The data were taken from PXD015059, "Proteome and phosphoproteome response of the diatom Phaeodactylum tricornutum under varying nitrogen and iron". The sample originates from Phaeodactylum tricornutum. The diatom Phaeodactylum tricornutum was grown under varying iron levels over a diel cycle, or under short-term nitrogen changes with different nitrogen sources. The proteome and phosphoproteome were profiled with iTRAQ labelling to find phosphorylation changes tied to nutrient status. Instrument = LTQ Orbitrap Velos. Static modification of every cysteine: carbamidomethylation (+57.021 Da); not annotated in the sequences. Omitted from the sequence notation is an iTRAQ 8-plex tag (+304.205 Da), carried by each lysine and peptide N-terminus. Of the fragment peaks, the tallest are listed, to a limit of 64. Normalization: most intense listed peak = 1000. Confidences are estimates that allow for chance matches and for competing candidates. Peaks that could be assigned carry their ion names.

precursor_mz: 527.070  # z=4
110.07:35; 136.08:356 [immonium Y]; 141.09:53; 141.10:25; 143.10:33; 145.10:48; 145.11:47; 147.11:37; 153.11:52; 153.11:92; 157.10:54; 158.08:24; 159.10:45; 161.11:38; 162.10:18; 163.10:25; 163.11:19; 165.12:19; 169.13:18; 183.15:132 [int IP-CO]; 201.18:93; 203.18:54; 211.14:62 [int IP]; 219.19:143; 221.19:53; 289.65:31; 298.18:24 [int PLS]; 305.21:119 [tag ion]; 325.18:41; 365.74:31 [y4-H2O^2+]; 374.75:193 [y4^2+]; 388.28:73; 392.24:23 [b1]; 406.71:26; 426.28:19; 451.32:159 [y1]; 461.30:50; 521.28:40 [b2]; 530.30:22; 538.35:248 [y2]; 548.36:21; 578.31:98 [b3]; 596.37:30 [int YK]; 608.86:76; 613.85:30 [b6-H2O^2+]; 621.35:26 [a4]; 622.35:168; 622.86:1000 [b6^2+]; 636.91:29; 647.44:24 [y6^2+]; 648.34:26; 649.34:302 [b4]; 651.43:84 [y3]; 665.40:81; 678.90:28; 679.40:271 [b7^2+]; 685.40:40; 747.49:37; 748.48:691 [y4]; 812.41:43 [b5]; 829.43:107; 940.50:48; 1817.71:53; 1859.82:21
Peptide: SEGAYKIPLSK
Estimated probability: 99%
Modified residues: only the fixed ones | Calculated monoisotopic mass: 2104.2660 Da | Bond coverage: 10 of 10 | Neutral mass: 2104.251 Da | Order taken from the database: none